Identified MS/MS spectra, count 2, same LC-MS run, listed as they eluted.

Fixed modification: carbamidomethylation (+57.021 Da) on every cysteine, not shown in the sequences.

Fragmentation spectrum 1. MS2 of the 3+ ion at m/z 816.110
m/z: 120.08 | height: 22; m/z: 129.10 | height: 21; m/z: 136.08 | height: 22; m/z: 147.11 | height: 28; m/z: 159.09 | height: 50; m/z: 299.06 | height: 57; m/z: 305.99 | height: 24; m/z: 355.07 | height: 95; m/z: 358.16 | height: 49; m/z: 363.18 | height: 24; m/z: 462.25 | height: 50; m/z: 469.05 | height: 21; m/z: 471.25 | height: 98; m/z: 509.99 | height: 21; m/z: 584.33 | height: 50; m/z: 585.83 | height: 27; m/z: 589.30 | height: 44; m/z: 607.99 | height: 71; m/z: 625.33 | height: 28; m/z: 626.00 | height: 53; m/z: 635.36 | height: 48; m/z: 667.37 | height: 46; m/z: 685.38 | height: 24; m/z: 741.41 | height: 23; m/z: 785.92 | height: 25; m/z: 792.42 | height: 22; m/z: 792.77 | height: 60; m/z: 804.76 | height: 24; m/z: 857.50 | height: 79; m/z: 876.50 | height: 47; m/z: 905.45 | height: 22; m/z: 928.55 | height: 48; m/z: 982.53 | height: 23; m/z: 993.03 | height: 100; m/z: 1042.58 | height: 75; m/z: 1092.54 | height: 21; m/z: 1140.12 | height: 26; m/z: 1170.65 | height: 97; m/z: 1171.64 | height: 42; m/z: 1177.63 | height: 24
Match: APGHVSLTLWDVGGQAPLRASWK, 90%
Elemental formula: C112H172N32O30 | Residues the ladder does not order: A1-H4, S6-L9, W10-D11, G13-Q15, P17-W22
Marked peaks:
m/z: 120.08 | height: 22 | ann: unknown; m/z: 129.10 | height: 21 | ann: y1-H2O; m/z: 136.08 | height: 22 | ann: unknown; m/z: 147.11 | height: 28 | ann: y1; m/z: 159.09 | height: 50 | ann: imm W; m/z: 299.06 | height: 57 | ann: unknown; m/z: 305.99 | height: 24 | ann: unknown; m/z: 355.07 | height: 95 | ann: unknown; m/z: 358.16 | height: 49 | ann: unknown; m/z: 363.18 | height: 24 | ann: b4; m/z: 462.25 | height: 50 | ann: b5; m/z: 469.05 | height: 21 | ann: unknown; m/z: 471.25 | height: 98 | ann: unknown; m/z: 509.99 | height: 21 | ann: unknown; m/z: 584.33 | height: 50 | ann: unknown; m/z: 585.83 | height: 27 | ann: y11++; m/z: 589.30 | height: 44 | ann: b11++; m/z: 607.99 | height: 71 | ann: unknown; m/z: 625.33 | height: 28 | ann: unknown; m/z: 626.00 | height: 53 | ann: unknown; m/z: 635.36 | height: 48 | ann: y12++; m/z: 667.37 | height: 46 | ann: unknown; m/z: 685.38 | height: 24 | ann: unknown; m/z: 741.41 | height: 23 | ann: unknown; m/z: 785.92 | height: 25 | ann: y14++; m/z: 792.42 | height: 22 | ann: unknown; m/z: 792.77 | height: 60 | ann: unknown; m/z: 804.76 | height: 24 | ann: unknown; m/z: 857.50 | height: 79 | ann: y7; m/z: 876.50 | height: 47 | ann: b9; m/z: 905.45 | height: 22 | ann: unknown; m/z: 928.55 | height: 48 | ann: y8; m/z: 982.53 | height: 23 | ann: unknown; m/z: 993.03 | height: 100 | ann: y18++; m/z: 1042.58 | height: 75 | ann: y19++; m/z: 1092.54 | height: 21 | ann: unknown; m/z: 1140.12 | height: 26 | ann: unknown; m/z: 1170.65 | height: 97 | ann: y11; m/z: 1171.64 | height: 42 | ann: unknown; m/z: 1177.63 | height: 24 | ann: b11

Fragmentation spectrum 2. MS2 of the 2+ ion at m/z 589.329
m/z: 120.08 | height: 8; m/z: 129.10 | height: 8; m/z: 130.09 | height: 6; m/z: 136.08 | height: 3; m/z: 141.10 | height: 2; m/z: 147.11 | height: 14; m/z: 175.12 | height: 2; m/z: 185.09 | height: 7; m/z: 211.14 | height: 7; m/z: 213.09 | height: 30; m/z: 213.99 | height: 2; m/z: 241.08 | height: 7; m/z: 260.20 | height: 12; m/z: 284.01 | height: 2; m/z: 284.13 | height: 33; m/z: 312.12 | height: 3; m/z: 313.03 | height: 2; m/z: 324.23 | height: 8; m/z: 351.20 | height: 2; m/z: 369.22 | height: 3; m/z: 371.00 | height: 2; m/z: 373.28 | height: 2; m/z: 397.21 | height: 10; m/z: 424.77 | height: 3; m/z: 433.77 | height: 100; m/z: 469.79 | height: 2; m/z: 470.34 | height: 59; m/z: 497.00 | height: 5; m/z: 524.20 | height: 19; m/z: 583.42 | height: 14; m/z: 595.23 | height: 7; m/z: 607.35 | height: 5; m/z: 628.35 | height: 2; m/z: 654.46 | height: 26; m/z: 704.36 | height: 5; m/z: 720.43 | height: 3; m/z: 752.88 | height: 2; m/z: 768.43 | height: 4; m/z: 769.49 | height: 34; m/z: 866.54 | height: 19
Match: [Gln->pyro-Glu]-QEAPDALPLLK, 99%
Elemental formula: C54H88N12O17 | Residues the ladder does not order: Q1-E2
Marked peaks:
m/z: 120.08 | height: 8 | ann: unknown; m/z: 129.10 | height: 8 | ann: y1-H2O; m/z: 130.09 | height: 6 | ann: y1-NH3; m/z: 136.08 | height: 3 | ann: unknown; m/z: 141.10 | height: 2 | ann: unknown; m/z: 147.11 | height: 14 | ann: y1; m/z: 175.12 | height: 2 | ann: unknown; m/z: 185.09 | height: 7 | ann: unknown; m/z: 211.14 | height: 7 | ann: internal LP; m/z: 213.09 | height: 30 | ann: a2; m/z: 213.99 | height: 2 | ann: unknown; m/z: 241.08 | height: 7 | ann: b2; m/z: 260.20 | height: 12 | ann: y2; m/z: 284.01 | height: 2 | ann: unknown; m/z: 284.13 | height: 33 | ann: a3; m/z: 312.12 | height: 3 | ann: b3; m/z: 313.03 | height: 2 | ann: unknown; m/z: 324.23 | height: 8 | ann: internal LPL; m/z: 351.20 | height: 2 | ann: unknown; m/z: 369.22 | height: 3 | ann: unknown; m/z: 371.00 | height: 2 | ann: unknown; m/z: 373.28 | height: 2 | ann: y3; m/z: 397.21 | height: 10 | ann: internal PDAL; m/z: 424.77 | height: 3 | ann: y8-H2O++; m/z: 433.77 | height: 100 | ann: y8++; m/z: 469.79 | height: 2 | ann: unknown; m/z: 470.34 | height: 59 | ann: y4; m/z: 497.00 | height: 5 | ann: unknown; m/z: 524.20 | height: 19 | ann: b5; m/z: 583.42 | height: 14 | ann: y5; m/z: 595.23 | height: 7 | ann: b6; m/z: 607.35 | height: 5 | ann: internal PDALPL; m/z: 628.35 | height: 2 | ann: unknown; m/z: 654.46 | height: 26 | ann: y6; m/z: 704.36 | height: 5 | ann: unknown; m/z: 720.43 | height: 3 | ann: unknown; m/z: 752.88 | height: 2 | ann: unknown; m/z: 768.43 | height: 4 | ann: unknown; m/z: 769.49 | height: 34 | ann: y7; m/z: 866.54 | height: 19 | ann: y8

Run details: In terms of species, the sample is from Homo sapiens. For digestion, trypsin was used. Dissociation method: HCD.